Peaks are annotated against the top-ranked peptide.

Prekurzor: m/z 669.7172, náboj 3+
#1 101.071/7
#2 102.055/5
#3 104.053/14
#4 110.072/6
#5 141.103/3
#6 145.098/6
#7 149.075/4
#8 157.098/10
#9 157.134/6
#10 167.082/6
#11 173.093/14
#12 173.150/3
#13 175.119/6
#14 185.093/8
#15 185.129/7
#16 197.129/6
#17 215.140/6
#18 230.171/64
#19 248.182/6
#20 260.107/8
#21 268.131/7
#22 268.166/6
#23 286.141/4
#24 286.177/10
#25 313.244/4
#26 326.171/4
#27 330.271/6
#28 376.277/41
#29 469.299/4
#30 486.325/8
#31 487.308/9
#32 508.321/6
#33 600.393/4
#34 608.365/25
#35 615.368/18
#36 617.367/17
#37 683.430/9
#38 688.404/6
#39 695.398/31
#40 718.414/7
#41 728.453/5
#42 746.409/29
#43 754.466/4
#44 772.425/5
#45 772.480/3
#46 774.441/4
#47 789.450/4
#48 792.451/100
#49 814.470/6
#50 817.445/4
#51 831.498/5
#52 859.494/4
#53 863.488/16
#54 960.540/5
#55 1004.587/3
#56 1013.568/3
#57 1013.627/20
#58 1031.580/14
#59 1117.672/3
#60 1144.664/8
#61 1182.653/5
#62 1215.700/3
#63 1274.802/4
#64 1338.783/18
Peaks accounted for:
376.28 y1
608.37 y3
695.40 y4
792.45 y5
863.49 y6
260.11 b2
617.37 b3
746.41 b4
859.49 b5
960.54 b6
1031.58 b7
1144.66 b8
1215.70 b9
774.44 y5-H2O
1013.57 b7-H2O
718.41 a4
831.50 a5
145.10 internal-TA-CO
157.10 internal-PS-CO
157.13 internal-AL-CO
167.08 internal-PS-H2O
173.09 internal-TA
185.09 internal-PS
185.13 internal-AL
197.13 internal-IT-H2O
215.14 internal-IT
268.13 internal-PST-H2O
268.17 internal-ITA-H2O
286.14 internal-PST
286.18 internal-ITA
469.30 internal-K[TMT6plex]E-H2O
486.33 internal-QK[TMT6plex]
487.31 internal-K[TMT6plex]E
600.39 internal-K[TMT6plex]EI
615.37 internal-QK[TMT6plex]E
728.45 internal-QK[TMT6plex]EI
101.07 immonium Q
102.06 immonium E
104.05 immonium M
230.17 intact tag
Ranked matches: {"MQK[TMT6plex]EITALAPSTMK[TMT6plex]": 0.99}
PTMs: a TMT 6/10/11-plex tag on K3 and a TMT 6/10/11-plex tag on K14; Chemical formula: C82[13C]8H157N19[15N]2O25S2; Theoretical neutral mass: 2006.1310 Da; Error: -0.6 ppm; Matched intensity: 79%; Neutral mass: 2006.130 Da; Order taken from the database: M1-Q2, T12-M13

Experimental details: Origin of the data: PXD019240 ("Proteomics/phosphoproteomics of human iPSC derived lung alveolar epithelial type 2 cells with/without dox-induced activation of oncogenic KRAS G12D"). Material from Homo sapiens was analysed. The sample: strain: iPSC line with NKX2-1 GFP and SFTPC tdTomato reporters; material: iPSC-derived alveolar epithelial type 2 cells; genotype: doxycycline-inducible KRAS G12D in AAVS1; extract: whole proteome; tmt mix: doxycycline vs vehicle. The protease here was trypsin. Instrument for these spectra: Q Exactive HF-X. Where isotope peaks gave a fragment's charge, it was converted to its singly charged m/z.